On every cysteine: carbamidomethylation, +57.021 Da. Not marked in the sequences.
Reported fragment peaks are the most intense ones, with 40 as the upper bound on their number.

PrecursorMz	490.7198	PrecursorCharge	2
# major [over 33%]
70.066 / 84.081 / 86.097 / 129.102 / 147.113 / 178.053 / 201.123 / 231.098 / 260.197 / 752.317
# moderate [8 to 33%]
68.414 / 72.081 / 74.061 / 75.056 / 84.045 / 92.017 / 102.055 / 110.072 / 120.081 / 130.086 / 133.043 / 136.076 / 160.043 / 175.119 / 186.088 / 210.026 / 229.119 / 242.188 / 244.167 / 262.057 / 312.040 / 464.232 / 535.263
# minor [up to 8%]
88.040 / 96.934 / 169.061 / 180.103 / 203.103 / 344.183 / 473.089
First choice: DIGCAMTGR
Estimated confidence: strong
Also possible: none found
PTMs: only the fixed ones | Molecular formula: C37H65N13O14S2 | Calculated monoisotopic mass: 979.4215 Da | Share of listed intensity explained: 32% | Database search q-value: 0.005 | Protein's organism: Drosophila melanogaster | Order taken from the database: D1-I2, G3-C4, M6-G8
Labelled peaks:
  74.061 Imm-T
  86.097 Imm-L/I
  88.040 a1
  133.043 Imm-C(cam)
  175.119 y1
  201.123 a2
  229.119 b2
  464.232 y4
  535.263 y5
  752.317 y7

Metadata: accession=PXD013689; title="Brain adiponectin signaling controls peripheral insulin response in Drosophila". The sample was obtained from Drosophila melanogaster. The sample: material: whole larvae lysate; extract: anti-Myc immunoprecipitation. Enzyme: trypsin. For these measurements the instrument was Q Exactive.